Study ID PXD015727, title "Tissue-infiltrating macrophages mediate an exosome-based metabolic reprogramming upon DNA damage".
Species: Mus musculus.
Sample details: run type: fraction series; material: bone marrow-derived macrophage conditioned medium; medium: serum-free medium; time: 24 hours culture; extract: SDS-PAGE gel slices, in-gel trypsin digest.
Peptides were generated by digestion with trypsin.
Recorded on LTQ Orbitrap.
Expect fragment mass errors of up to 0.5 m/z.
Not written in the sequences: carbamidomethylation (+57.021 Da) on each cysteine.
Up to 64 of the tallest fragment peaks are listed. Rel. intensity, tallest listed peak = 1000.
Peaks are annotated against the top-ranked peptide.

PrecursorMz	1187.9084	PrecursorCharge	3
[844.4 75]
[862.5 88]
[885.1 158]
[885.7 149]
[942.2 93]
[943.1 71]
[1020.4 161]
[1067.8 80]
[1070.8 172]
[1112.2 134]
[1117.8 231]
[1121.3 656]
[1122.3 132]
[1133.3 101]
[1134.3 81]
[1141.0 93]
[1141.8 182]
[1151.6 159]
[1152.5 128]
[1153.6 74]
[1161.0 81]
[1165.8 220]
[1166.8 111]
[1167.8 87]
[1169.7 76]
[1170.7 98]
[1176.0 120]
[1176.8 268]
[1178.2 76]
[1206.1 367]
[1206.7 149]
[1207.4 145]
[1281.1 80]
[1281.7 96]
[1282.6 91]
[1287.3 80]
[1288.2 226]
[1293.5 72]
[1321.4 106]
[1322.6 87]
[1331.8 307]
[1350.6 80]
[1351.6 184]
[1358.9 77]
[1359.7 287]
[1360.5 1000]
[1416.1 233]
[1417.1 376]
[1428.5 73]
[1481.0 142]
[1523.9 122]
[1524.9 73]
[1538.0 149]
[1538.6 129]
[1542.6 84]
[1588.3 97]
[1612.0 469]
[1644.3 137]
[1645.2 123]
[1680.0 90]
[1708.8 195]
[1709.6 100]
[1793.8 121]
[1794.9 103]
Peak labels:
1121.3,y19++
1206.1,y21++
1359.7,y24++
1416.1,y25++
1708.8,b30++
1070.8,y18++
1020.4,y17++
1151.6,b10+
885.1,y15++
1538.0,y27++
1481.0,y26++
1644.3,b29++
1152.5,b10+ M+1
1523.9,b14+ or b27++
1793.8,b16+
1794.9,b16+ M+1
1281.7,y11+
1141.0,b20++
942.2,y16++
1282.6,y11+ M+1
1680.0,b15+
862.5,y7+
1542.6,y13+
1067.8,b19++
844.4,b7+
1428.5,y12+
ID: VLQFNEIGSYGITTRNPENFSGCDFAQQIQK, probability 0.99
Modified residues: only the fixed ones
Chemical formula: C156H237N43O51S
Monoisotopic mass: 3560.6994 Da
Bonds covered: 16 of 30
Taxon: Mus musculus
Precursor neutral mass: 3560.703 Da
Order not fixed by the main ion series: V1-F4, G8-Y10, G11-I12, P17-E18, S21-D24, F25-I29